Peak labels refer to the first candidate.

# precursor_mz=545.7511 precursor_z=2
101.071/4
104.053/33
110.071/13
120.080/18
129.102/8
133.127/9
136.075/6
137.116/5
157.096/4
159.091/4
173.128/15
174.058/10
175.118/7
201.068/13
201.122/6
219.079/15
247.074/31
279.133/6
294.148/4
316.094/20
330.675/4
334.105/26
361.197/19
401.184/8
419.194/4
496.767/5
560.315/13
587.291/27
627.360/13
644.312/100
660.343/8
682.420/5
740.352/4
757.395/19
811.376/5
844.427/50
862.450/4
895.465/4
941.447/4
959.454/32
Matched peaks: 175.118 y1 +R | 361.197 y2 +W | 587.291 y4 +PE | 294.148 y4++ | 644.312 y5 +G | 757.395 y6 +L | 844.427 y7 +S | 959.454 y8 +D | 247.074 b2 +MD | 334.105 b3 +S | 941.447 y8-H2O | 316.094 b3-H2O | 219.079 a2 | 173.128 internal SL-CO | 201.122 internal SL | 104.053 imm M | 159.091 imm W
Leading candidate: MDSLGPEWR - 99%
Elemental formula: C47H71N13O15S; Organism: Homo sapiens; Neutral mass: 1089.488 Da

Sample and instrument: This sample is of Homo sapiens origin. Recorded for this sample: extract: whole proteome; method: triplex SILAC (light/medium/heavy), basic reversed-phase fractionation, Q Exactive; silac mix: light lenalidomide 1 uM, medium lenalidomide 10 uM, heavy DMSO; fraction: 20. The data were collected using HCD fragmentation.